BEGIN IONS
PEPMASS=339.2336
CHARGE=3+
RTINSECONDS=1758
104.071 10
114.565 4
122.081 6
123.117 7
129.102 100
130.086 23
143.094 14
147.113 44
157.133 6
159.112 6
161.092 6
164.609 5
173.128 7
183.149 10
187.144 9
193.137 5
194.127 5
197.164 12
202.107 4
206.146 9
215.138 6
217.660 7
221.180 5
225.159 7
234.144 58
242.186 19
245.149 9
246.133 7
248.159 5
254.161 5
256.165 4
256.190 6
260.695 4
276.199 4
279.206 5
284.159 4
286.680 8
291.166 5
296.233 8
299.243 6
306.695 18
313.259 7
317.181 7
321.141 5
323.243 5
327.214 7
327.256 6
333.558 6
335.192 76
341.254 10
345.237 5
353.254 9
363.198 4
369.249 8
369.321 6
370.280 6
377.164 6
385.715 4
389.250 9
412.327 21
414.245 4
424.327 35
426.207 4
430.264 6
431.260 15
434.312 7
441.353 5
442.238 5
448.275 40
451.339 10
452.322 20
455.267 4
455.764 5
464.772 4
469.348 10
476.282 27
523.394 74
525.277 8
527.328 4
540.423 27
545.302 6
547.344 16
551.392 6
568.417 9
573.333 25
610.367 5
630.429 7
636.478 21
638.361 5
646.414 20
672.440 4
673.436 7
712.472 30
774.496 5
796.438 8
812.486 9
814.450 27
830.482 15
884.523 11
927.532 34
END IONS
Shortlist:
1. KLKVVITSK | confident, 99%
PTMs: none | Formula: C47H90N12O12 | Calculated monoisotopic mass: 1014.6801 Da | Intensity explained: 42% | Protein: 1,4-alpha-glucan-branching enzyme (GBE1, Q04446) | Protein positions: 141-149 | Observed mass: 1014.679 Da
Fragment annotation:
mz,ion
129.102,y1-H2O
130.086,y1-NH3
147.113,y1
225.159,b2-NH3
234.144,y2
242.186,b2
276.199,b5-NH3++
317.181,y3-H2O
333.558,p-NH3+++
335.192,y3
341.254,b6++
353.254,b3-NH3
370.280,b3
430.264,y4-H2O
441.353,a4
448.275,y4
451.339,b4-H2O
452.322,b4-NH3
469.348,b4
540.423,a5
547.344,y5
551.392,b5-NH3
568.417,b5
646.414,y6

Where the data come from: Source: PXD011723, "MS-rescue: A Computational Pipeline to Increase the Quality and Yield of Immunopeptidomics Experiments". Sampled organism(s): Homo sapiens. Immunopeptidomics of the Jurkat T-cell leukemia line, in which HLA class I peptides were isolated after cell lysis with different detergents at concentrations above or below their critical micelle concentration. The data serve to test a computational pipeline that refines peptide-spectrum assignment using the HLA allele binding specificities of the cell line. Was there a digestion step? No, the peptides were measured without protease treatment. Data were collected on Orbitrap Fusion Lumos.